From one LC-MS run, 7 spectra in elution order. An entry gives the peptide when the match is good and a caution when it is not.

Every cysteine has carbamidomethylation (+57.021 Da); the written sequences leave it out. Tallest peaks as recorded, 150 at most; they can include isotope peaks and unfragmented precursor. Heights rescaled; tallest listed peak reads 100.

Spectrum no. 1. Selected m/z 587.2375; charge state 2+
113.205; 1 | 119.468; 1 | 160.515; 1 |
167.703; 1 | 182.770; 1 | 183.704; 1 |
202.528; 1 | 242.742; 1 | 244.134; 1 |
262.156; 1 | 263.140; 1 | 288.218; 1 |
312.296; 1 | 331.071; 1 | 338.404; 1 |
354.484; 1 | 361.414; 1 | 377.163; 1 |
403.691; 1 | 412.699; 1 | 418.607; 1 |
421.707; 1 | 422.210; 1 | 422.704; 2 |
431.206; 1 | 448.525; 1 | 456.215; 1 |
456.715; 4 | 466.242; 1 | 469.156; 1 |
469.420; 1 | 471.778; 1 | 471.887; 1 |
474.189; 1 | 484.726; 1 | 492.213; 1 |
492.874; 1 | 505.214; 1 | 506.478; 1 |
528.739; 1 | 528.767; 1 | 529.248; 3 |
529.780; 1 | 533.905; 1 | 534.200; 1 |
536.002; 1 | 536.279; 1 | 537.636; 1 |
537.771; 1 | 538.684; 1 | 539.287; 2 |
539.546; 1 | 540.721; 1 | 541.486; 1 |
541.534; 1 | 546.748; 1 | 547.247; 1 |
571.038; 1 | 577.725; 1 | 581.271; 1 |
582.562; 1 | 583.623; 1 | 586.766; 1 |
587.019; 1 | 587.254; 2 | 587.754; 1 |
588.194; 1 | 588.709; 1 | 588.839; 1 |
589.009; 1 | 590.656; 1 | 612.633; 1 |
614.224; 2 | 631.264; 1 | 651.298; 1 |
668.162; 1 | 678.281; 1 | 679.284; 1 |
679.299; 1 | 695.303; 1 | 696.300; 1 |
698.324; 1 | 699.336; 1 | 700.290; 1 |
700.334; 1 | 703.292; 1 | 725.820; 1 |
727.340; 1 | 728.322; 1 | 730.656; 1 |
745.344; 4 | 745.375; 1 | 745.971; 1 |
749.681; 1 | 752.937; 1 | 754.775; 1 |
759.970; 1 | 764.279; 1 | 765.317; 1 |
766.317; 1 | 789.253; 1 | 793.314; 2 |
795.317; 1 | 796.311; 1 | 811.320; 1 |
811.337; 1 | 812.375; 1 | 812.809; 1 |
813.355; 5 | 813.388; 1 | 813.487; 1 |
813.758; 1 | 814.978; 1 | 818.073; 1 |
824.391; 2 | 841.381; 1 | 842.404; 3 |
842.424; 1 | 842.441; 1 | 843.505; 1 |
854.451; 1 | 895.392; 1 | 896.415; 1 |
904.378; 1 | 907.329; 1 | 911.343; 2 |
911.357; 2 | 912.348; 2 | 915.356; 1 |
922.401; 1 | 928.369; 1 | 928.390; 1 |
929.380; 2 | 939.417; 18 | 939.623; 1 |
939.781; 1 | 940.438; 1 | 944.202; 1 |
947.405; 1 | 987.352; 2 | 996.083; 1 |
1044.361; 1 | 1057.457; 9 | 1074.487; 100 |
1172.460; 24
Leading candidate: no confident match

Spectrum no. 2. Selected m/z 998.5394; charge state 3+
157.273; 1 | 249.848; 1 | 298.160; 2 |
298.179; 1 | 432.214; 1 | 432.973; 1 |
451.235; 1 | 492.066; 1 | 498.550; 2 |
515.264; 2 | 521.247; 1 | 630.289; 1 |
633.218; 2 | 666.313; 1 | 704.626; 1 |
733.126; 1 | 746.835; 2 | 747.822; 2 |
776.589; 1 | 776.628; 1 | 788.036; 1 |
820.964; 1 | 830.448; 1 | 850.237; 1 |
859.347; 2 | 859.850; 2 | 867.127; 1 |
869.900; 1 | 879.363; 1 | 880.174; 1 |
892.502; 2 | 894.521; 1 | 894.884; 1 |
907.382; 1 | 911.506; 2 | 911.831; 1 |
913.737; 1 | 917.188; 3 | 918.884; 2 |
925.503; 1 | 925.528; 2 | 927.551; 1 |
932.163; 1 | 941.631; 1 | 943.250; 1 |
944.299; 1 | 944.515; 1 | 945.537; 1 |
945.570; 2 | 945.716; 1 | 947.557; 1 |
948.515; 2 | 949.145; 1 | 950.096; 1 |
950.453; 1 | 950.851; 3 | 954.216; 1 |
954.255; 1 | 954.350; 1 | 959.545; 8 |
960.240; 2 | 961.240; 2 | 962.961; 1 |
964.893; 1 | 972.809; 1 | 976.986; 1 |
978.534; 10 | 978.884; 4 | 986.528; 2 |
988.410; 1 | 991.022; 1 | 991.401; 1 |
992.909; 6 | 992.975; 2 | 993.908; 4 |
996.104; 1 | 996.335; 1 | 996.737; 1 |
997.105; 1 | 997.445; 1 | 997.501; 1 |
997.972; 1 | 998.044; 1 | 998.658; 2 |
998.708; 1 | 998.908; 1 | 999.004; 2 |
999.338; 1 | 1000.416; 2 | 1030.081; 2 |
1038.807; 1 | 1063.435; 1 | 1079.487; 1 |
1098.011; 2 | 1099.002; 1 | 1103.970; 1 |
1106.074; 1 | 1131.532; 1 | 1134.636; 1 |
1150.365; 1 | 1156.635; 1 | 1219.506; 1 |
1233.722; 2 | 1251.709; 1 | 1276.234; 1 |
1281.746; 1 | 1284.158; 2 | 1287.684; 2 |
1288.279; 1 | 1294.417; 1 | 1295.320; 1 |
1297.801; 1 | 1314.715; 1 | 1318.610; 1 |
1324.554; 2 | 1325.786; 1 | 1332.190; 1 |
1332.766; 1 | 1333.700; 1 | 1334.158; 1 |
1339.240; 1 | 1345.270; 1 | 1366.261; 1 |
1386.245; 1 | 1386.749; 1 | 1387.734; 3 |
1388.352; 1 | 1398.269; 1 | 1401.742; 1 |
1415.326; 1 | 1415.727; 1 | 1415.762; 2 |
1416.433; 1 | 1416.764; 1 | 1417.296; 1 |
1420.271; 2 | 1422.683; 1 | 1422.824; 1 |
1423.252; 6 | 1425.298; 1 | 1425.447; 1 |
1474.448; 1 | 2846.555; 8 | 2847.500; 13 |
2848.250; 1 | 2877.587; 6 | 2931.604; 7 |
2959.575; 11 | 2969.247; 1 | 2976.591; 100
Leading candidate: no peptide assigned

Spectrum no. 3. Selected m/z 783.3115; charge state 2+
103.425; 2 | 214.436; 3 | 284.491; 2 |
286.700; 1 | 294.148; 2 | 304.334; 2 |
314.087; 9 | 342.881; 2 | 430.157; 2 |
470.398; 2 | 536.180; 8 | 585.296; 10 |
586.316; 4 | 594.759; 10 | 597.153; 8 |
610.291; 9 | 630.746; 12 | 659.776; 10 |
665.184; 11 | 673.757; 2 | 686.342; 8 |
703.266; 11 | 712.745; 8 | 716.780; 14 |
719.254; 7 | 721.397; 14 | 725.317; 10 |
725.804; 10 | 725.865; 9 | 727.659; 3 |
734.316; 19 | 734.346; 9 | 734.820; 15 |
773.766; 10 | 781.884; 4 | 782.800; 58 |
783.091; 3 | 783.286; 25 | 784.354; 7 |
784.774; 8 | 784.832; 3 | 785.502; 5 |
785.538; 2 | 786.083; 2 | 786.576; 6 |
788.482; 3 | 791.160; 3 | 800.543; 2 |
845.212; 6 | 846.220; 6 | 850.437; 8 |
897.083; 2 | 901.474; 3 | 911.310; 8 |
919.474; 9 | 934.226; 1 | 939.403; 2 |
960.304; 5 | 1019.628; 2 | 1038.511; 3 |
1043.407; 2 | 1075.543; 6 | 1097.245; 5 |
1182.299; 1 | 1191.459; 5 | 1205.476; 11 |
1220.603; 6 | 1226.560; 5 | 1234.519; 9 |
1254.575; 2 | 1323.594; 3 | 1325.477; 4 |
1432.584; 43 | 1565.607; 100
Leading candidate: no peptide assigned

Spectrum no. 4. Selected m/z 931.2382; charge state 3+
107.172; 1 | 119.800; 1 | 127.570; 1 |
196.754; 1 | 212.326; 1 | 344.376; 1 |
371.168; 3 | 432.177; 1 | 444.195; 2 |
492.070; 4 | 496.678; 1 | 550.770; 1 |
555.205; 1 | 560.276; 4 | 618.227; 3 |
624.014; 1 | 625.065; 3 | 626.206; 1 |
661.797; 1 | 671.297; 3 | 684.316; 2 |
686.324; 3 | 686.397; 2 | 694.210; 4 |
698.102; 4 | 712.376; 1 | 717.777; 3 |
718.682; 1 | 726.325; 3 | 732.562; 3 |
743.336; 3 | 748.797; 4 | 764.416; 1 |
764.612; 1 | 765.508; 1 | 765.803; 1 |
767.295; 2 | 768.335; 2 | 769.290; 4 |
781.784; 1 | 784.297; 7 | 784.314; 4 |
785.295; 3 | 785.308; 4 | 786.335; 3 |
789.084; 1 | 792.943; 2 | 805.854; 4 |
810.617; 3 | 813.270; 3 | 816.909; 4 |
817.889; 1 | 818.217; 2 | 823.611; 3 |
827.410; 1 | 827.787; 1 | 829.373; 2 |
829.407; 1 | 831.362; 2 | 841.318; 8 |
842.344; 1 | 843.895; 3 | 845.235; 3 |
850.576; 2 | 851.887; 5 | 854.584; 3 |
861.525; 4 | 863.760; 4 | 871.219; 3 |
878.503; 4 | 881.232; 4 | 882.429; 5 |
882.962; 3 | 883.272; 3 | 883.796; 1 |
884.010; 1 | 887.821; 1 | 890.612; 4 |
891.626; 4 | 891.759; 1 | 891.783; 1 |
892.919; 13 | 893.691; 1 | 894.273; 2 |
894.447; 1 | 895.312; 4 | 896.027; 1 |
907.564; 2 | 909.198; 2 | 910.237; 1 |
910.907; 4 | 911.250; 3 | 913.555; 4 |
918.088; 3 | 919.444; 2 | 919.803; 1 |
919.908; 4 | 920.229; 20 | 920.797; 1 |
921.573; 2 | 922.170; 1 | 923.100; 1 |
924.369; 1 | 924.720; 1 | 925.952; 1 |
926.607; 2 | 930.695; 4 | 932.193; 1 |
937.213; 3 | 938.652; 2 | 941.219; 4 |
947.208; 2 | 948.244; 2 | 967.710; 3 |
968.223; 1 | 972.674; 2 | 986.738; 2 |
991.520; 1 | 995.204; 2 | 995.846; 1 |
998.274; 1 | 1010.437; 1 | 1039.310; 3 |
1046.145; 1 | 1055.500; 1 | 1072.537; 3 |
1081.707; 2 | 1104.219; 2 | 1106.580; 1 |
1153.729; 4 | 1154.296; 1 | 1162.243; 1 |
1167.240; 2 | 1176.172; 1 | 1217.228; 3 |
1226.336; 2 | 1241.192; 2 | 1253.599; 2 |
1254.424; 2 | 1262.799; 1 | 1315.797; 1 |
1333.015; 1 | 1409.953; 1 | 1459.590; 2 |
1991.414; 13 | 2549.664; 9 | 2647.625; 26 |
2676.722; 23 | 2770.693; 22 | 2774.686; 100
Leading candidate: no confident match

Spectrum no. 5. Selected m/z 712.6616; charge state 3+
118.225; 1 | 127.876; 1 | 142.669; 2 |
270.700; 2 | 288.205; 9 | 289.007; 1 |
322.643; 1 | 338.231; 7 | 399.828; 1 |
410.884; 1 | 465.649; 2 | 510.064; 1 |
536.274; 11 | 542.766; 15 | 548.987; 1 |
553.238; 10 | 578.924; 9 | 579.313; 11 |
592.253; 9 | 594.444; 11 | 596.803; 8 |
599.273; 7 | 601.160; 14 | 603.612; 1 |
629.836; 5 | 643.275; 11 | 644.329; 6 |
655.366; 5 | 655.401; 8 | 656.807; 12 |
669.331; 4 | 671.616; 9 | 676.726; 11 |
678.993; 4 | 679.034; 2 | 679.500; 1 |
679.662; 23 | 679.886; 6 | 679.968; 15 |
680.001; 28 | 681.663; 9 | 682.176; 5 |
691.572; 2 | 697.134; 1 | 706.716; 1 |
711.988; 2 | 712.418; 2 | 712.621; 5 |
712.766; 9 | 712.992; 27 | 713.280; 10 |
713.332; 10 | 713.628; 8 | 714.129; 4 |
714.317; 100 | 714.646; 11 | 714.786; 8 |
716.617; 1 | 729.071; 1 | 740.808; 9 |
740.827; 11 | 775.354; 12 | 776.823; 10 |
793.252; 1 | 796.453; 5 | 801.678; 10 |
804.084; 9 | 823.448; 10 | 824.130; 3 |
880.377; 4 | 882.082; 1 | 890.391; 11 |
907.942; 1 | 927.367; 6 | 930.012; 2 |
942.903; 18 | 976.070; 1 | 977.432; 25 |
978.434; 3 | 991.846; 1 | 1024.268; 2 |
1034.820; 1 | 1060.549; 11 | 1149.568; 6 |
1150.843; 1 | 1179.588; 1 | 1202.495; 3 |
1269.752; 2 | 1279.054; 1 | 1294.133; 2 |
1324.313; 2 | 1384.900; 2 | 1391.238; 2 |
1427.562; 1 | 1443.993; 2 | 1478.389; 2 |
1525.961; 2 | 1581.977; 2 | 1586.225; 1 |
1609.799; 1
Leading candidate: no reliable match

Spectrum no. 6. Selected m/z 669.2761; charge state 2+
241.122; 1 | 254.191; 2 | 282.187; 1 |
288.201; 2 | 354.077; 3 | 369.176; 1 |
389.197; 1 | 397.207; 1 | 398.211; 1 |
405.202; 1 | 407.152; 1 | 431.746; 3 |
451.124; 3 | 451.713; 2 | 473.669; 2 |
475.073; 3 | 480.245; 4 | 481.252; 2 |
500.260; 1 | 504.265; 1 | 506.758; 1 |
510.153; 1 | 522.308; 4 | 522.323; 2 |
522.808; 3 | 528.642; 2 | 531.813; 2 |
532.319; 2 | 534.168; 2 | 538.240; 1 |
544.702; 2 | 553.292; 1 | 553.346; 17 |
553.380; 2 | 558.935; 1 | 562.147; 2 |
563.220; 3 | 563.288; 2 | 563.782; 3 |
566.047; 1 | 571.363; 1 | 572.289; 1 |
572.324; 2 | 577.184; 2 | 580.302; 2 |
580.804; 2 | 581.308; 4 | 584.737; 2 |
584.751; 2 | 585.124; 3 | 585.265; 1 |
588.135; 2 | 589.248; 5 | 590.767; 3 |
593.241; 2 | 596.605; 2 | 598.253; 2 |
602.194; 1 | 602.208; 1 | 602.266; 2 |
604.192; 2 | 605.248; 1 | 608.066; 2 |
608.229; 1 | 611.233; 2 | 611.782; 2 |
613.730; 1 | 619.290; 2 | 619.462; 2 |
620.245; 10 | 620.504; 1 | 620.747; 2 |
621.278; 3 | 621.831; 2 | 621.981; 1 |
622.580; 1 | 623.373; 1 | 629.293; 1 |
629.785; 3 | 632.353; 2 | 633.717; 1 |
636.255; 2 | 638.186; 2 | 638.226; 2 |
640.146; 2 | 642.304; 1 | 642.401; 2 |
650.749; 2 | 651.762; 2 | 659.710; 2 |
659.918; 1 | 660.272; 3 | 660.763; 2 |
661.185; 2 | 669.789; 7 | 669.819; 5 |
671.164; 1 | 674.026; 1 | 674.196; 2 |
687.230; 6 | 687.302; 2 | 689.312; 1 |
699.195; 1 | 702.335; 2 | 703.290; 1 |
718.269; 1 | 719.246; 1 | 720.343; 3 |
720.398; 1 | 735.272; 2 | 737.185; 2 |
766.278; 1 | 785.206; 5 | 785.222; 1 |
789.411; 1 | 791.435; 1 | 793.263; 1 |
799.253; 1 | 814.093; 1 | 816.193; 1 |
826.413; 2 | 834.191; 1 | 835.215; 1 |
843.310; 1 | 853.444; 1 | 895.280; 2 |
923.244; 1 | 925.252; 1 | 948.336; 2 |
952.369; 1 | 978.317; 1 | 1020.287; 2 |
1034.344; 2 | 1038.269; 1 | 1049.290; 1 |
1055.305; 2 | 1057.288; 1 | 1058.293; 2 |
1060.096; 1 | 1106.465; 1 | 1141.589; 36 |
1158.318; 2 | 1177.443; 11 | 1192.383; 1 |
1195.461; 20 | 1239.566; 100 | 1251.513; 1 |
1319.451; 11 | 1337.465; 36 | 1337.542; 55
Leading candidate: unassigned

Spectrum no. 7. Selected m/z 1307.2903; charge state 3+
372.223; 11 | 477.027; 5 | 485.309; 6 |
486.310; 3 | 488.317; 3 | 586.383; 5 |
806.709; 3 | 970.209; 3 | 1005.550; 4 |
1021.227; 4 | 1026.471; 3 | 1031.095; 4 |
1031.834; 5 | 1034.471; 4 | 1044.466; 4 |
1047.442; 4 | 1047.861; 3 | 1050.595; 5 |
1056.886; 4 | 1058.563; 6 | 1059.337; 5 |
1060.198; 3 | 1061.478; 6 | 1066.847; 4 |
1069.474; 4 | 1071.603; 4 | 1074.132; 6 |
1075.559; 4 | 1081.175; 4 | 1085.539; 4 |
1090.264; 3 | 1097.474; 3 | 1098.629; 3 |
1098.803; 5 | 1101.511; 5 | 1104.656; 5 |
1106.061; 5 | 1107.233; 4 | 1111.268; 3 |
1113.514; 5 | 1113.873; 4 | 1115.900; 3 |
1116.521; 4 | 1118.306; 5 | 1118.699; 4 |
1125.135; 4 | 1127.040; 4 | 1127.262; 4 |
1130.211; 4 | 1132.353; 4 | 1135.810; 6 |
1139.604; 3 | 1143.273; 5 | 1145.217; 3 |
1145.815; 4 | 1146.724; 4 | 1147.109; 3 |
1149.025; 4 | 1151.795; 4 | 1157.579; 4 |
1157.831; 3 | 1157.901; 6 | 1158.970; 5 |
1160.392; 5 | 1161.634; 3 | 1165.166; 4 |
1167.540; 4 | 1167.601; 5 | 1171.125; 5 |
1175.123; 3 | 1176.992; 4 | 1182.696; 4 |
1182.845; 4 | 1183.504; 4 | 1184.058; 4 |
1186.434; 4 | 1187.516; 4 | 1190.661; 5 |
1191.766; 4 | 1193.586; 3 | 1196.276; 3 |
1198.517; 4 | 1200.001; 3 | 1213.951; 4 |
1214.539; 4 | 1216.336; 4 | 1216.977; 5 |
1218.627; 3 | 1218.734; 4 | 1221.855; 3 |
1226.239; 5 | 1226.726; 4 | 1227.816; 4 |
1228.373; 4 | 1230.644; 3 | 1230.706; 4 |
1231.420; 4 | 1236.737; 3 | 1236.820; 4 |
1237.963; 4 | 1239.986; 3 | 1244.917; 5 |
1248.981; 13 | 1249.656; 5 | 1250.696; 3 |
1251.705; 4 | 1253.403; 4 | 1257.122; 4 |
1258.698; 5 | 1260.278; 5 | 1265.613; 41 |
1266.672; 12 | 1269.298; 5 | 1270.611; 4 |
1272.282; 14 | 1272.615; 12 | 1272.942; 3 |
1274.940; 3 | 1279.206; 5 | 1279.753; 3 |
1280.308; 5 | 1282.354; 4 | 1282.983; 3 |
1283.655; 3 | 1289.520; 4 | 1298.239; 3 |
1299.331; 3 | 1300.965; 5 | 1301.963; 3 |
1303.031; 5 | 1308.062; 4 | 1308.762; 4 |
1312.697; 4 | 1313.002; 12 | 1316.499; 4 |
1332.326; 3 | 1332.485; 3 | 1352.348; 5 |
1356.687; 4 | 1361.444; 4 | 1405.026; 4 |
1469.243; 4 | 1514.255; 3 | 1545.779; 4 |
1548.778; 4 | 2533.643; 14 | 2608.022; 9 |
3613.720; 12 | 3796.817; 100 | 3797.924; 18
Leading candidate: unidentified

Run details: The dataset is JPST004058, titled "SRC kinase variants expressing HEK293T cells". organism=Homo sapiens. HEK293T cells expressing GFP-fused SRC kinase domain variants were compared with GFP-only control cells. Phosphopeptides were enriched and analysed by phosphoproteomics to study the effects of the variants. The peptides result from digestion with trypsin.